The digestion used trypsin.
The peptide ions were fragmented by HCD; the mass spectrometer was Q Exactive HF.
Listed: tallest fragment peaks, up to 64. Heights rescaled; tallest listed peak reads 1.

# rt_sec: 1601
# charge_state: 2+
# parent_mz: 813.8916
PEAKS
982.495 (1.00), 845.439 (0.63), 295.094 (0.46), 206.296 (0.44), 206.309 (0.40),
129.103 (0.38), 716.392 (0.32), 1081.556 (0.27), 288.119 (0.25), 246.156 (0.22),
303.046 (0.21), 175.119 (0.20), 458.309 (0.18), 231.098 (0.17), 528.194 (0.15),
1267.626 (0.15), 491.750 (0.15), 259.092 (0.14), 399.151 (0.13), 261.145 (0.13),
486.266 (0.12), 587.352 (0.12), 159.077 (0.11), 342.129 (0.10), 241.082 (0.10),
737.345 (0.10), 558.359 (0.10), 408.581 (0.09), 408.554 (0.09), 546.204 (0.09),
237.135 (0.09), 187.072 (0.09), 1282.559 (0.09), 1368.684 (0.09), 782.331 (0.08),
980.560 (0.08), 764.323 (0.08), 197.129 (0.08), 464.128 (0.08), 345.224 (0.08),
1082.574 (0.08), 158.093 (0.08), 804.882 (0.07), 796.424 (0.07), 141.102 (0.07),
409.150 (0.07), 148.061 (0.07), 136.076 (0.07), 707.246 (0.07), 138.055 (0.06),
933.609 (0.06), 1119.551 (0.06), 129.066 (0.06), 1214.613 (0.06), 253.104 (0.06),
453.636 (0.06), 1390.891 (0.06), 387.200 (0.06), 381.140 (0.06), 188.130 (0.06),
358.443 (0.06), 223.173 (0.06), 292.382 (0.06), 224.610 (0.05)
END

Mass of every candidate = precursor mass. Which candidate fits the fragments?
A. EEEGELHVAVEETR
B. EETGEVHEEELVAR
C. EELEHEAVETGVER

Candidate B. The counts of b and y ions that match are 3 for A, 15 for B and 3 for C.

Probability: 90%
Peaks accounted for: 982.50 = y8; 845.44 = y7; 716.39 = y6; 1081.56 = y9; 288.12 = int. ETG; 246.16 = y2; 175.12 = y1; 458.31 = y4; 231.10 = a2; 528.19 = b5-H2O; 1267.63 = y11; 491.75 = y8++; 259.09 = b2; 399.15 = b4-H2O; 587.35 = y5; 159.08 = int. TG; 342.13 = b3-H2O; 241.08 = b2-H2O; 546.20 = b5; 237.14 = int. VH; 187.07 = int. GE; 1368.68 = y12; 782.33 = b7; 764.32 = b7-H2O; 345.22 = y3; 158.09 = y1-NH3; 804.88 = p-H2O++